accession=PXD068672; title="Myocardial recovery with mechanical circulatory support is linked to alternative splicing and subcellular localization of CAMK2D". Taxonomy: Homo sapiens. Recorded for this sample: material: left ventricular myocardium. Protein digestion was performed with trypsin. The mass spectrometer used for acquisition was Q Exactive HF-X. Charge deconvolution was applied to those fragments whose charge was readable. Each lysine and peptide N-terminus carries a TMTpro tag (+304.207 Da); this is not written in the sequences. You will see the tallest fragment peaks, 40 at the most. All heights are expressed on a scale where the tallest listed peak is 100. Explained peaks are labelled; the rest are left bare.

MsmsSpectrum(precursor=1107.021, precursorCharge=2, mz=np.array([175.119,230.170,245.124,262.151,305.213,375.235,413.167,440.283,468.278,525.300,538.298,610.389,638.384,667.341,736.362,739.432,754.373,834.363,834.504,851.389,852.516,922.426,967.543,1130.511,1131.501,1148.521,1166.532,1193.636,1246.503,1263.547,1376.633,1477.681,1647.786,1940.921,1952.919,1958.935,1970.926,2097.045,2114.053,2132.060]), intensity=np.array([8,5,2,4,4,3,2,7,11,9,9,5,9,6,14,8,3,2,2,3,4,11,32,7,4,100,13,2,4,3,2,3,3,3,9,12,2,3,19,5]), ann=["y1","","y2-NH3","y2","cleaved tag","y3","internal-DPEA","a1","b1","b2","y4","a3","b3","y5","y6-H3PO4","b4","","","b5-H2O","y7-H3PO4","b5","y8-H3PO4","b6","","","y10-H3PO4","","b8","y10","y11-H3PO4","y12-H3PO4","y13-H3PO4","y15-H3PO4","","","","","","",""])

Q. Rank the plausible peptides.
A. YGLTLDPEADS(ph)EYLSR - 99%